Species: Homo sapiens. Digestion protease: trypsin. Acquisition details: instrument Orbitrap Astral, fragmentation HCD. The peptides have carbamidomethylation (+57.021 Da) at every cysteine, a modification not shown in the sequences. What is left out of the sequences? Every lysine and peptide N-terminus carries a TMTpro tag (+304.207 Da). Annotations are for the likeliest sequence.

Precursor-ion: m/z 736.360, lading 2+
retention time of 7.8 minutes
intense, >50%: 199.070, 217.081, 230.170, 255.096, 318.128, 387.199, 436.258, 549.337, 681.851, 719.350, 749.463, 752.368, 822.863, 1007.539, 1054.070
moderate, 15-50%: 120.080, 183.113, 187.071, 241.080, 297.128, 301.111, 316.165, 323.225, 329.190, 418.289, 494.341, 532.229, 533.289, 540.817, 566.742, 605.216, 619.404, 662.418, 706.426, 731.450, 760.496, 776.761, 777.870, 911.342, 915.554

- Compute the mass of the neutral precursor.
  Evaluating 2 × (m/z − 1.00728) gives 1470.705 Da.

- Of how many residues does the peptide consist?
  Number of residues: 10.

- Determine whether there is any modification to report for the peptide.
  No.

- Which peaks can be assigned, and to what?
  b1 = 436.258, b2 = 549.337, b3 = 662.418, b4 = 749.463, b6 = 1007.539, y2-H2O = 217.081, y3-H2O = 318.128, b4-H2O = 731.450

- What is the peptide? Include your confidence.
  MLLSEEETES
Probability: 98%